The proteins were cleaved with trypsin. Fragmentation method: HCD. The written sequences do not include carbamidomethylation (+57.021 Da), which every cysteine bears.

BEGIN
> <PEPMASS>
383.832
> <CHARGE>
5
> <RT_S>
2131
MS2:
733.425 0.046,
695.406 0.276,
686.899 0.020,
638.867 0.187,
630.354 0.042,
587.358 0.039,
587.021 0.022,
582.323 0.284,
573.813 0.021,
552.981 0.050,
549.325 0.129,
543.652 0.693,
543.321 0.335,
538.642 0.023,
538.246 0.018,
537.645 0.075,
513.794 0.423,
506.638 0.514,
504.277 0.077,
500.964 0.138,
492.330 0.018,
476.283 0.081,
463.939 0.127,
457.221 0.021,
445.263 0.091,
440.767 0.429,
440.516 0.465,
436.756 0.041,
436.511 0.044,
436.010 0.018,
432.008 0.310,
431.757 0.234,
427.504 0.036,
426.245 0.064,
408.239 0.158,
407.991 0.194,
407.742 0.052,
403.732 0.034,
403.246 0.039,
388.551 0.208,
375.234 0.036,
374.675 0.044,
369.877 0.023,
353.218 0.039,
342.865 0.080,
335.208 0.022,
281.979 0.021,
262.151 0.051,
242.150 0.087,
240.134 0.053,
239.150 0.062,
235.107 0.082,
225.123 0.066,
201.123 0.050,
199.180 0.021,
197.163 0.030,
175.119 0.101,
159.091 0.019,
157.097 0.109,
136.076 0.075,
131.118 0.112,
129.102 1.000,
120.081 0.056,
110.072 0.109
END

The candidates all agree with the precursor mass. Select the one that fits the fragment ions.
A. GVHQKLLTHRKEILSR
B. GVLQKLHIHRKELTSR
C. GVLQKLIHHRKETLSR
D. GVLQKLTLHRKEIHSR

C = GVLQKLIHHRKETLSR. Totals of matched b and y ions: 5 for A, 15 for B, 18 for C and 10 for D.

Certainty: secure, 99%
Peaks accounted for: immonium H 110.072, a2 129.102, b2 157.097, y1 175.119, internal-LS 201.123, internal-LQ 242.150, y2 262.151, y8³⁺ 342.865, y3 375.234, y9³⁺ 388.551, y10³⁺ 426.245, y7²⁺ 445.263, y11³⁺ 463.939, y4 476.283, internal-KLIH 492.330, y12³⁺ 506.638, y8²⁺ 513.794, y13³⁺ 549.325, y9-NH3²⁺ 573.813, y9²⁺ 582.323, y14³⁺ 587.021, y14³⁺ isotope 587.358, y10-NH3²⁺ 630.354, y10²⁺ 638.867, y11-NH3²⁺ 686.899, y11²⁺ 695.406, y6 733.425